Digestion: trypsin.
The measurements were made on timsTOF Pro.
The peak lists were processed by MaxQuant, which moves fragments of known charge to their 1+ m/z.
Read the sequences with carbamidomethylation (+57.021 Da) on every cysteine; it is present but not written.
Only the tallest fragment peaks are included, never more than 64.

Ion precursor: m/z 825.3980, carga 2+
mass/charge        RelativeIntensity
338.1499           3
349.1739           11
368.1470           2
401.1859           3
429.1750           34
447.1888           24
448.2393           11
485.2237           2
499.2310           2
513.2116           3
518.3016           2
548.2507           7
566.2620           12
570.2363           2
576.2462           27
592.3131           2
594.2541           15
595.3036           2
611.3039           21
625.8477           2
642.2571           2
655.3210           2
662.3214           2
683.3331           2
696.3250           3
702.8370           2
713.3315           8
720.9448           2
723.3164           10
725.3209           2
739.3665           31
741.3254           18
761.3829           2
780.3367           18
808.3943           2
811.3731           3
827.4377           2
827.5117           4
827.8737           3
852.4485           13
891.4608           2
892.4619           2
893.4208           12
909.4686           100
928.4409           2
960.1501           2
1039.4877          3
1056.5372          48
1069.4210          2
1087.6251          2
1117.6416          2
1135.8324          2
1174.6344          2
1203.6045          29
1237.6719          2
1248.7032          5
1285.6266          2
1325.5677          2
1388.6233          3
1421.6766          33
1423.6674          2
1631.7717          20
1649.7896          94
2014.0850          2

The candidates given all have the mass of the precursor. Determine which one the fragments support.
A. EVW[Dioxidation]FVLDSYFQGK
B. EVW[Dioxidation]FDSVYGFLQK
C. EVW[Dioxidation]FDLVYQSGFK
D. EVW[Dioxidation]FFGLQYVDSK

D - EVW[Dioxidation]FFGLQYVDSK.

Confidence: probable, 90%
Interpreted peaks:
y3 349.1739
b3-18 429.1750
b3 447.1888
y4 448.2393
W[Dioxidation]FF internal 513.2116
a4 566.2620
W[Dioxidation]FFG internal 570.2363
b4-18 576.2462
b4 594.2541
y5 611.3039
a5 713.3315
b5-18 723.3164
y6 739.3665
b5 741.3254
b6-18 780.3367
y7 852.4485
y8-18 891.4608
y8-18+i 892.4619
b7-18 893.4208
y8 909.4686
b8 1039.4877
y9 1056.5372
y10 1203.6045
y11 1421.6766
precursor 1649.7896